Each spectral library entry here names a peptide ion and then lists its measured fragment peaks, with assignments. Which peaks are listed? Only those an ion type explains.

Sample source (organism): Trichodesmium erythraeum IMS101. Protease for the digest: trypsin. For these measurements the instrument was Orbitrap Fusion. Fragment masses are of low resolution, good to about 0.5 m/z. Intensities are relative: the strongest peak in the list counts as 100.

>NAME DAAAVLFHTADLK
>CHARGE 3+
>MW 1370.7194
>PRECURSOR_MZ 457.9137
#MZ,height,annotation
129.07,35,y1-H2O
147.12,17,y1
159.05,100,a2
187.04,46,b2
242.18,15,y2-H2O
243.11,18,y2-NH3
258.18,15,b3
260.17,48,y2
342.93,14,y6^2
428.14,15,b5 or y4-H2O
522.20,15,y9^2
547.29,34,y5
684.34,18,y6
831.46,30,y7
832.37,14,y7 M+1
//
Confidence: confident

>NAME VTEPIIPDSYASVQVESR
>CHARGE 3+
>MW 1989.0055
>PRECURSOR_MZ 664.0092
#MZ,height,annotation
136.11,55,immonium Y
173.10,14,a2
175.07,17,y1
183.13,38,b2-H2O
201.10,14,b2
262.15,40,y2
312.13,18,b3-H2O
391.14,26,y3
427.15,12,b4
490.22,45,y4
491.26,17,y4 M+1
540.30,16,b5
554.28,13,y10-H2O^2
600.22,14,y5-H2O
601.28,28,y5-NH3
618.30,92,y5
621.22,13,y11^2
653.33,23,b6
717.40,36,y6
718.40,17,y6 M+1
804.35,100,y7
805.33,67,y7 M+1
858.39,14,y8-NH3
875.40,64,y8
876.42,45,y8 M+1
1125.43,21,y10
1337.55,25,y12
//
Confidence: confident

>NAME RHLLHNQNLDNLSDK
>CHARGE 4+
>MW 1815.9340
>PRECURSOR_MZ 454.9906
#MZ,height,annotation
129.08,65,a1 or y1-H2O
146.96,46,y1
262.11,48,y2
349.17,100,y3
450.23,61,b7^2
462.31,53,y4
507.22,46,b8^2
520.30,81,b4
657.42,58,b5
//
Confidence: confident

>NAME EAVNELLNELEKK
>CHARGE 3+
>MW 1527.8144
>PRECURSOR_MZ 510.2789
#MZ,height,annotation
129.08,13,y1-H2O
173.10,16,a2
201.13,35,b2
275.15,30,y2
404.25,19,y3
437.25,28,y7^2
494.28,14,y8^2
517.29,37,y4
518.25,14,y4 M+1
558.17,15,y9^2
615.31,23,y10^2
646.33,26,y5
743.32,19,y6-NH3
760.41,100,y6
761.38,38,y6 M+1
873.47,68,y7
874.43,30,y7 M+1
986.54,30,y8
//
Confidence: confident